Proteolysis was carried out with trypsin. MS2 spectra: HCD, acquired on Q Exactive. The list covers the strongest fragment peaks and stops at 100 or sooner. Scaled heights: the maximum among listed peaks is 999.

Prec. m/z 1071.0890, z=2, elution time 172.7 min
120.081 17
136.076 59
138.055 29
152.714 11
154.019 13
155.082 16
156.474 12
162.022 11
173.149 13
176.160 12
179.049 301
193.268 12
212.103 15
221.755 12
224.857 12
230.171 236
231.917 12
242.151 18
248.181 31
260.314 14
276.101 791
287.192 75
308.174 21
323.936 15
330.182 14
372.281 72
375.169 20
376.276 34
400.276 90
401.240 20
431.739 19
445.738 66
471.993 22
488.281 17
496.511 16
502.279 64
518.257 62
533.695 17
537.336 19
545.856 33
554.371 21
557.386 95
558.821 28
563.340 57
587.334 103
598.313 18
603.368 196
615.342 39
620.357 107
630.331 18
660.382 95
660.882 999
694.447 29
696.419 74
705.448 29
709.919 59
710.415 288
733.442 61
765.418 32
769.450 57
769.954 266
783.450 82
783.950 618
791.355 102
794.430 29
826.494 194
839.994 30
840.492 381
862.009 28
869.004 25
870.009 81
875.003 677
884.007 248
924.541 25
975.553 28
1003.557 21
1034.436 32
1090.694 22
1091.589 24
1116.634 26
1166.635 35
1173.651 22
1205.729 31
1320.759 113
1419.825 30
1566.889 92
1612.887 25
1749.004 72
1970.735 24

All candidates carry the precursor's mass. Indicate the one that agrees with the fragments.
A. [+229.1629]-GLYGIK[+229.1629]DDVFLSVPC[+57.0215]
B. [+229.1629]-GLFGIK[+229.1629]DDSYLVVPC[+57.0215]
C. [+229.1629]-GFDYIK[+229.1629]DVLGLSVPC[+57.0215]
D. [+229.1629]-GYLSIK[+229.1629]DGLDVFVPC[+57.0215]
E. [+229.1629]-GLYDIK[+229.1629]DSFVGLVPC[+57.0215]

[+229.1629]-GLYGIK[+229.1629]DDVFLSVPC[+57.0215], choice A.

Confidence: 99%
Interpreted peaks: [(179.049, "y1"), (276.101, "y2"), (375.169, "y3"), (287.192, "b1"), (400.276, "b2"), (563.340, "b3"), (620.357, "b4"), (733.442, "b5"), (1090.694, "b6"), (1205.729, "b7"), (603.368, "b7²⁺"), (1320.759, "b8"), (660.882, "b8²⁺"), (1419.825, "b9"), (710.415, "b9²⁺"), (1566.889, "b10"), (783.950, "b10²⁺"), (840.492, "b11²⁺"), (884.007, "b12²⁺"), (1749.004, "b12-H2O"), (875.003, "b12-H2O²⁺"), (924.541, "b13-H2O²⁺"), (372.281, "a2"), (705.448, "a5"), (120.081, "Imm-F"), (136.076, "Imm-Y"), (230.171, "whole tag")]